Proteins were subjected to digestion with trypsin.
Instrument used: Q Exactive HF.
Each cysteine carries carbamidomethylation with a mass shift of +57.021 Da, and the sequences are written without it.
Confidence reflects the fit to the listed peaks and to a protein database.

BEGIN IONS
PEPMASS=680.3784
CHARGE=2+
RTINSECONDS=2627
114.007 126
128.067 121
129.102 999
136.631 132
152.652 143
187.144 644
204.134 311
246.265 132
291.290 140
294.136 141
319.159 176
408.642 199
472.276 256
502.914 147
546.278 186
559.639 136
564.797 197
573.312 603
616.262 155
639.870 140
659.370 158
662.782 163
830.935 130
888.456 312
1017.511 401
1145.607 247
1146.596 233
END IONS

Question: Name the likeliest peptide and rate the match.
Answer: TLKETQILNDGK (0.98)

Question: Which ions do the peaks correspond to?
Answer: {"y1-18": 129.102, "a2": 187.144, "y10(2+)": 573.312, "y9": 1017.511, "y2": 204.134, "b4": 472.276, "y10": 1145.607, "y10-17(2+)": 564.797, "y5": 546.278, "y3": 319.159, "y6": 659.370}

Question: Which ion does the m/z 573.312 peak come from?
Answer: The identity of the m/z 573.312 peak is y10(2+): the last 10 residues (KETQILNDGK), charge 2+.